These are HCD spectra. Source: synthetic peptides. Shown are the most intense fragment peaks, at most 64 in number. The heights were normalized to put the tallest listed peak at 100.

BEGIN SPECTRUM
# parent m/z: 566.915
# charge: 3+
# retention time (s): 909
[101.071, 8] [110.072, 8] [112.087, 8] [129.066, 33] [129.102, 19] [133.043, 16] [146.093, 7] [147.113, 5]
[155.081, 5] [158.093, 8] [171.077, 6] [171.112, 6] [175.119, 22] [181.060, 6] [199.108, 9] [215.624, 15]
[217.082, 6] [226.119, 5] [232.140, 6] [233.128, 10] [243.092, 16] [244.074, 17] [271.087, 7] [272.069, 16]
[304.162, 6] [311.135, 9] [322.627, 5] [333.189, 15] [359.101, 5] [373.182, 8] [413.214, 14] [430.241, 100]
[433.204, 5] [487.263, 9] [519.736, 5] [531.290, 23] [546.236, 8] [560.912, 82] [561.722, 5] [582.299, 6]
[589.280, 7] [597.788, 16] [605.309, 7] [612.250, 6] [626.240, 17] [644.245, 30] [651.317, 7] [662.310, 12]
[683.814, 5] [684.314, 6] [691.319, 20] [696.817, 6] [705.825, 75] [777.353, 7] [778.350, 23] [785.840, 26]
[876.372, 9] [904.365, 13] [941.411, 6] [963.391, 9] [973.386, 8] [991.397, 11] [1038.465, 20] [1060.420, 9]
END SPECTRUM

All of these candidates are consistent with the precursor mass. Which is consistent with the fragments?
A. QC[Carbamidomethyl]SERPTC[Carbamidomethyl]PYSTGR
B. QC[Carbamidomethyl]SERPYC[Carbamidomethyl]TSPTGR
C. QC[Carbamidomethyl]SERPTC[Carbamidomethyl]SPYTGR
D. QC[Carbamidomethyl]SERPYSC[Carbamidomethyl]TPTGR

QC[Carbamidomethyl]SERPYSC[Carbamidomethyl]TPTGR, option D. Count the b and y ions that match: 10 for A, 13 for B, 10 for C and 15 for D.

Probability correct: 99%
Marked peaks: 175.12 y1 +R, 232.14 y2 +G, 333.19 y3 +T, 430.24 y4 +P, 215.62 y4++, 531.29 y5 +T, 691.32 y6 +C[Carbamidomethyl], 778.35 y7 +S, 941.41 y8 +Y, 1038.47 y9 +P, 519.74 y9++, 597.79 y10++ +R, 662.31 y11++ +E, 705.83 y12++ +S, 785.84 y13++ +C[Carbamidomethyl], 158.09 y1-NH3, 413.21 y4-NH3, 589.28 y10-NH3++, 696.82 y12-H2O++, 271.09 b2-H2O, 272.07 b2-NH3, 359.10 b3-NH3, 644.25 b5-NH3, 322.63 b5-NH3++, 904.37 b7-NH3, 991.40 b8-NH3, 101.07 a1, 560.91 precursor-H2O+++, 171.11 internal-TP-CO, 199.11 internal-TP, 217.08 internal-SE, 373.18 internal-SER, 112.09 imm. R-NH3, 133.04 imm. C(cam)